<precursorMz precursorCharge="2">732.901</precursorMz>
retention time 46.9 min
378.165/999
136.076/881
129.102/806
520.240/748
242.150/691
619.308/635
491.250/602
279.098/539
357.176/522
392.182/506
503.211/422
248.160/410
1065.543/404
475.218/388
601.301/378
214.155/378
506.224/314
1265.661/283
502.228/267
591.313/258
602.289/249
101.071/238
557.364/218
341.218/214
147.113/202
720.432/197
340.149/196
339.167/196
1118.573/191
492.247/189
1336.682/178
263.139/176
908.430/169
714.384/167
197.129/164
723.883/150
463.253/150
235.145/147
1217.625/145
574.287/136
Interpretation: KATVTEDYPLVTK
Chance of being right: 0.99
Mods: none | Formula: C66H109N15O22 | Intensity explained: 29% | Backbone bonds with an ion: 8 of 12 | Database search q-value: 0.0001 | Taxon: Marchantia polymorpha
Assignments: 129.102 [y1-H2O]; 136.076 [immonium Y]; 147.113 [y1]; 248.160 [y2]; 557.364 [y5]; 720.432 [y6]; 908.430 [b8]; 1065.543 [y9]; 1118.573 [b10]; 1217.625 [b11]; 1265.661 [y11]; 1336.682 [y12]

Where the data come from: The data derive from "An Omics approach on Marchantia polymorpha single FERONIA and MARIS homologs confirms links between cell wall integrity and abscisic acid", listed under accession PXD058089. Organism of origin: Marchantia polymorpha. Conditions of this sample: run type: fraction series; material: thallus with rhizoids; pooled conditions: Tak-1, Tak-2, Mpfer-1, Mpmri-1; extract: strong cation exchange fractionation; fraction: SCX fraction 5. Protease for the digest: trypsin. MS/MS on Q Exactive Plus, fragmentation by HCD.